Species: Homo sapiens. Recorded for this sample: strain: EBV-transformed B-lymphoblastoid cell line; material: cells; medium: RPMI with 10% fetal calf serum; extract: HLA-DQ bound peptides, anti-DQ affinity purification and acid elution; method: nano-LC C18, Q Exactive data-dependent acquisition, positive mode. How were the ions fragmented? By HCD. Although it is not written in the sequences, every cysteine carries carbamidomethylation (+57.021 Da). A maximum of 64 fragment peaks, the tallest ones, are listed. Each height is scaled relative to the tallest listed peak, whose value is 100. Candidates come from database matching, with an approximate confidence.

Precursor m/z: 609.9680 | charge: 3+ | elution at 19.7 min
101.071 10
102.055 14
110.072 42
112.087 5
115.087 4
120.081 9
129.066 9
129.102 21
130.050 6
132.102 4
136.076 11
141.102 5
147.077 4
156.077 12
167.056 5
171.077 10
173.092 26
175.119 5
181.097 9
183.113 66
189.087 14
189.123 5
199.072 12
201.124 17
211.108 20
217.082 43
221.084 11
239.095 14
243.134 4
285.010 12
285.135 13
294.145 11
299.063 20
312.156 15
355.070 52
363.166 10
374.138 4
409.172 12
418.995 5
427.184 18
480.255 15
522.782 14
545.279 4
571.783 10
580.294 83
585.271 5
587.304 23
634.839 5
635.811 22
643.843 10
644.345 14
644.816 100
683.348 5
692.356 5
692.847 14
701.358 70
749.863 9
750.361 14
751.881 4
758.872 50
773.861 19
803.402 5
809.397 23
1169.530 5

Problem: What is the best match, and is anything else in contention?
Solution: (pyro)-QVTDLEAEREQKQRD (prob. 0.99)

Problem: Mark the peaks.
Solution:
mz,ion
803.402,y6
480.255,y7^2
580.294,y9^2
644.816,y10^2
701.358,y11^2
758.872,y12^2
809.397,y13^2
211.108,b2
312.156,b3
427.184,b4
571.783,y9-NH3^2
635.811,y10-H2O^2
692.356,y11-H2O^2
692.847,y11-NH3^2
749.863,y12-H2O^2
750.361,y12-NH3^2
294.145,b3-H2O
409.172,b4-H2O
183.113,a2
189.087,internal TD-CO
199.072,internal TD-H2O
201.124,internal VT
217.082,internal TD
243.134,internal LE
101.071,immonium Q
102.055,immonium E
112.087,immonium R-NH3

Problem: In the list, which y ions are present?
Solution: y6, y7, y9, y10, y11, y12 and y13.

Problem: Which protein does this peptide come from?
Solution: TNFAIP3-interacting protein 1 (TNIP1, Q15025), residues 348 to 362.

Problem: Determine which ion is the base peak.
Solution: That peak, m/z 644.816, is y10^2: the last 10 residues (EAEREQKQRD), charge 2+.